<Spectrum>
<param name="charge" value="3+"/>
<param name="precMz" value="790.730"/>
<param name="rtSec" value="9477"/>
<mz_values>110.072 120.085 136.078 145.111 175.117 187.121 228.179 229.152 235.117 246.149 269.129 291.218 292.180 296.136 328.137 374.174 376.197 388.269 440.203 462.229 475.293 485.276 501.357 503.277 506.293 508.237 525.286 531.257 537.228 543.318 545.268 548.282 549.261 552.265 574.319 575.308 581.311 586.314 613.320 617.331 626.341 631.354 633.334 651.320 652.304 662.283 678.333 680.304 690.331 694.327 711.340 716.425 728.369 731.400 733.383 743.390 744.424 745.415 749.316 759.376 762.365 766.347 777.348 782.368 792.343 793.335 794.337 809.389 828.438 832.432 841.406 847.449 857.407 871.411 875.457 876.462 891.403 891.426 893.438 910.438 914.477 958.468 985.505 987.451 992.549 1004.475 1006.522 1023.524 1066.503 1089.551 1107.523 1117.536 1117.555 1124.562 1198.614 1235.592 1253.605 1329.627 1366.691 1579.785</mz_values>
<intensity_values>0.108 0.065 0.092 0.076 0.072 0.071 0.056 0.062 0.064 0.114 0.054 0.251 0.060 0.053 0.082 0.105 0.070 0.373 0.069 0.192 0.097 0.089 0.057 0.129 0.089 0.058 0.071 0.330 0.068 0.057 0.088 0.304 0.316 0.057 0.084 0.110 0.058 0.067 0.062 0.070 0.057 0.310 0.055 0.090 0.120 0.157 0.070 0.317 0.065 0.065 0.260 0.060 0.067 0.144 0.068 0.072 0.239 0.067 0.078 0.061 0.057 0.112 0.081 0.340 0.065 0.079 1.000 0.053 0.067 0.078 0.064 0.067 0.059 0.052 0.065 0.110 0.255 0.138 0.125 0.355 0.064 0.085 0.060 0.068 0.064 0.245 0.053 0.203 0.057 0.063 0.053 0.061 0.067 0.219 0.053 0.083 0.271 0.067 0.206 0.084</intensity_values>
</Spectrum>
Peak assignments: 175.117 y1 +R, 548.282 y4 +PFE, 711.340 y5 +Y, 782.368 y6 +A, 910.438 y7 +Q, 1023.524 y8 +L, 1124.562 y9 +T, 1253.605 y10 +E, 1366.691 y11 +L, 462.229 b3 +(itraq4)-TTD, 549.261 b4 +S, 680.304 b5 +M, 794.337 b6 +N, 891.403 b7 +P, 1004.475 b8 +L, 1117.555 b9 +L, 694.327 y5-17, 1107.523 y9-17, 1235.592 y10-18, 731.400 y12-18^2+, 531.257 b4-18, 662.283 b5-18, 987.451 b8-17, 1329.627 b11-18, 652.304 a5, 766.347 a6, 537.228 internal YPFE, 136.078 imm(Y)
Suggested sequence: (itraq4)-TTDSMNPLLETLQAYPFER, probability 99%
Modified residues: an iTRAQ 4-plex tag on the N-terminus
Bond coverage: 14 of 18
Species: Acidithiobacillus ferrooxidans
Neutral mass: 2369.168 Da

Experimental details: Species sampled: Acidithiobacillus ferrooxidans ATCC 53993. Sample conditions: strain: ATCC 53993; material: cells; itraq mix: control (114), adapted to 100 mM CdSO4 (115), 60 min shock in 75 mM CdSO4 (116). Proteolysis was carried out with trypsin. The spectra were recorded on TripleTOF 5600.